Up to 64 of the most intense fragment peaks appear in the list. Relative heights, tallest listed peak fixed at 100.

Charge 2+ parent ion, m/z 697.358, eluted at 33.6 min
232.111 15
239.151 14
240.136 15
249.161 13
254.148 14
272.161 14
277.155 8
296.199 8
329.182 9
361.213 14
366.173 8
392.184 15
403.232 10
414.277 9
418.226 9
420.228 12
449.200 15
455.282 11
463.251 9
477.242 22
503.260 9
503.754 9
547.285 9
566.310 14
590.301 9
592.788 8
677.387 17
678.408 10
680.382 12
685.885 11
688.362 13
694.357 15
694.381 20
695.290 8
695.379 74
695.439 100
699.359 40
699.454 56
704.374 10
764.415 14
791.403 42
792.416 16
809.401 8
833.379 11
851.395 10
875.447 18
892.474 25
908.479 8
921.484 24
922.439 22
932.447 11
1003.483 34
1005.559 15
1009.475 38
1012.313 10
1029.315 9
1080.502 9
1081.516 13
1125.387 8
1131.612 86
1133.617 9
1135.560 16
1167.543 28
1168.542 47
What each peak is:
477.242  y5
704.374  y7 +NI
791.403  y8 +S
922.439  y9 +M
1009.475  y10 +S
1080.502  y11 +A
1167.543  y12 +S
296.199  b3-H2O
688.362  precursor-H2O^2
Proposed peptides:
* ILSASMSNIGSGTR | 0.99
Molecular formula: C56H100N18O21S
Matched intensity: 16%
Bonds covered: 7 of 13
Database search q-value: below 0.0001
Measured neutral mass: 1392.701 Da
Order not shown by the fragments: N8-I9, G10-R14

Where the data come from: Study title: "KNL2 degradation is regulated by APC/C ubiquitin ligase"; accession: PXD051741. The sample was prepared from Arabidopsis thaliana. Sample details: extract: IgG bead affinity purification, in-gel tryptic digest. Proteins were subjected to digestion with trypsin. Data acquired on maXis.